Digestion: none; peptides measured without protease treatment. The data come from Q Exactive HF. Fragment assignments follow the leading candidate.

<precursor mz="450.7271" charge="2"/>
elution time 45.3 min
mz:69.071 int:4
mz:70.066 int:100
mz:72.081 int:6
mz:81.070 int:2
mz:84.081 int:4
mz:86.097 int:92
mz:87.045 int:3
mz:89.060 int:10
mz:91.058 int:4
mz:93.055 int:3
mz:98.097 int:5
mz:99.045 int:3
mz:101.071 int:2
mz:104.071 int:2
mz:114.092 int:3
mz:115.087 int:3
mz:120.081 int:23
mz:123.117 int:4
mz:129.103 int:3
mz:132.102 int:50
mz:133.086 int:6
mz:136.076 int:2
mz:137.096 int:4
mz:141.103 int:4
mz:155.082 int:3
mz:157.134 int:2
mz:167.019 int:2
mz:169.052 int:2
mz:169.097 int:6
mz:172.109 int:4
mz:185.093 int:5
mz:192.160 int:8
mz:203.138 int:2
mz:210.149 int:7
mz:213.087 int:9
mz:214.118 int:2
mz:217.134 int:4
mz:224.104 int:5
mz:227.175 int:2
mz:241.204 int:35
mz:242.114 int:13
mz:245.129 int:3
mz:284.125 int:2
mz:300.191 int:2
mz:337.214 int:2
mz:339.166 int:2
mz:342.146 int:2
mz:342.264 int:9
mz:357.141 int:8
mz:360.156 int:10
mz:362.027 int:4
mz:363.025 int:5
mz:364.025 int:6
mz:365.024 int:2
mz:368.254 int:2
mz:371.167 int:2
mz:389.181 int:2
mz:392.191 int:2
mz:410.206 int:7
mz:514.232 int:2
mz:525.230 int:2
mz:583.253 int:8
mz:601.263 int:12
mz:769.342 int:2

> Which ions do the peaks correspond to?
70.066: imm P
86.097: imm L/I
132.102: y1
120.081: imm F
242.114: internal PGS
601.263: b6
360.156: b3
213.087: b2
583.253: b6-H2O
410.206: internal PGSPA
169.097: internal PA
224.104: internal PGS-H2O
185.093: a2
217.134: internal PF-CO
141.103: internal PA-CO
245.129: internal PF
114.092: y1-H2O
155.082: internal PG
203.138: y2
514.232: b5
339.166: internal PGSP
300.191: y3
389.181: internal FPGS
342.146: b3-H2O

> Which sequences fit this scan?
DPFPGSPAI
Probability: 0.99